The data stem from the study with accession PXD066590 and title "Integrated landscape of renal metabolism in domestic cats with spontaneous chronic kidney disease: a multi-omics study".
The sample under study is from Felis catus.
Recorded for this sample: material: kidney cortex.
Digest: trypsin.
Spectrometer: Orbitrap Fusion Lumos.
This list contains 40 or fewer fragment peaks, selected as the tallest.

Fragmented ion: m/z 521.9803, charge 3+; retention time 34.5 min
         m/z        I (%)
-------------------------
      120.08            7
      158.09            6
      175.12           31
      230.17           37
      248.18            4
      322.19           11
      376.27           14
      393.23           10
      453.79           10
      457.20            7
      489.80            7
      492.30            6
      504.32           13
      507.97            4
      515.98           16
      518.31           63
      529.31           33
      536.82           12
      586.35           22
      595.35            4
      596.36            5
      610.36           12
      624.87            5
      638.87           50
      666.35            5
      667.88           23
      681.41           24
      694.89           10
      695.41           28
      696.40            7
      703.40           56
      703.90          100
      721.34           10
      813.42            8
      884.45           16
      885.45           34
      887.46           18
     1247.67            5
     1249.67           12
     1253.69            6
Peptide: [+229.1629]-YVGK[+229.1629]EPSGLR
Confidence: 0.99
Chemical formula: C65[13C]8H120N16[15N]2O19 | Monoisotopic mass: 1562.9186 Da | Precursor mass error: +0.3 ppm | Explained intensity: 45% | Bonds covered: 7 of 9 | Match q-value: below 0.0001 | Protein match: glutaminase (GLS, A0ABI7ZHV7) | Residues: 311-320
Peak assignments: 175.12 y1; 529.31 y5; 536.82 y8^2; 586.35 y9^2; 393.23 b1; 492.30 b2; 453.79 b4^2; 518.31 b5^2; 610.36 b7^2; 638.87 b8^2; 695.41 b9^2; 158.09 y1-17; 515.98 precursor-18^3; 230.17 whole tag